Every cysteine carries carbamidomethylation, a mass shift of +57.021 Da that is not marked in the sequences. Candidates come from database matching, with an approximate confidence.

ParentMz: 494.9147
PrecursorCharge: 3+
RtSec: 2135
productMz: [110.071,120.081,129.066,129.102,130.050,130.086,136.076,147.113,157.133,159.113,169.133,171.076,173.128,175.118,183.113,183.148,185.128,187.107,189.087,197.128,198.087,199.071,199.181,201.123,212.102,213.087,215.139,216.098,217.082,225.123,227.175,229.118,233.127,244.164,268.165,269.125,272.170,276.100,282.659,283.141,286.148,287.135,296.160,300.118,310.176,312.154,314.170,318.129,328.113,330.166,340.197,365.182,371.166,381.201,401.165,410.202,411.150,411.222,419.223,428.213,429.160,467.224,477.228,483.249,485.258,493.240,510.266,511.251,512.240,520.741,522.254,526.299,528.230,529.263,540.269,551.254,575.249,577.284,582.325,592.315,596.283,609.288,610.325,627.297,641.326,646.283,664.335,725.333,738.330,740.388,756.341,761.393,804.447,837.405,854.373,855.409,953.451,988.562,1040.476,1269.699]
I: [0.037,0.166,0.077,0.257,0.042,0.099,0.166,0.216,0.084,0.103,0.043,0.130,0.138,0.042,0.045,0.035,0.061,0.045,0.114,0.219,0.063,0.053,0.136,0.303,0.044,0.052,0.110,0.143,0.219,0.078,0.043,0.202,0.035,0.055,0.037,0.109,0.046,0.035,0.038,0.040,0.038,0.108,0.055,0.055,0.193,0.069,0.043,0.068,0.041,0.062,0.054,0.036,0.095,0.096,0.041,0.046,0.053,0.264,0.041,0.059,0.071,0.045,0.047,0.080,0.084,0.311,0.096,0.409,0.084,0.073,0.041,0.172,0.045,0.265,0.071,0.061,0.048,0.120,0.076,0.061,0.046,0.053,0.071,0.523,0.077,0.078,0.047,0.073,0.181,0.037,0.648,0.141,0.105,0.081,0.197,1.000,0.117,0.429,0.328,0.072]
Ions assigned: y1+ (147.11) | y2+ (310.18) | y3+ (411.22) | y4+ (540.27) | y5+ (627.30) | y6+ (756.34) | y7+ (855.41) | b3+ (314.17) | b4+ (428.21) | b5+ (529.26) | y1-H2O+ (129.10) | y1-NH3+ (130.09) | y4-H2O+ (522.25) | y5-H2O+ (609.29) | y6-H2O+ (738.33) | y7-H2O+ (837.41) | b2-H2O+ (225.12) | b3-H2O+ (296.16) | b4-H2O+ (410.20) | b5-H2O+ (511.25) | b5-NH3+ (512.24) | b6-H2O+ (610.33) | a2+ (215.14) | int(ANT-H2O) (269.13) | int(ANT) (287.14) | int(SET-H2O) (300.12) | int(SET) (318.13) | immonium Y (136.08)
Best hit: ELANTVVESETYK
Confidence in the match: secure, 99%
Other possibilities: none found
Error: -1.8 ppm
Share of listed intensity explained: 44%
Cleavages seen: 10 of 12
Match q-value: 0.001
Residues whose order the peaks leave open: E1-A3

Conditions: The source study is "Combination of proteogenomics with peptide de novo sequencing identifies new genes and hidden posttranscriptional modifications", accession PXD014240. Biological source: Sordaria macrospora. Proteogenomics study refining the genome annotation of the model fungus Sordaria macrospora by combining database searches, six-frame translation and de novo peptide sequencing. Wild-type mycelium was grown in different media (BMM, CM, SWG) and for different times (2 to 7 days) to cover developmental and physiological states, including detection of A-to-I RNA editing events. The sample: strain: R19027 (wild type); genotype: wild type; genome: PRJNA391581; material: mycelium; time: 7 days; medium: BMM liquid medium; method: trypsin digestion, pH 8. Protein digestion was performed with trypsin.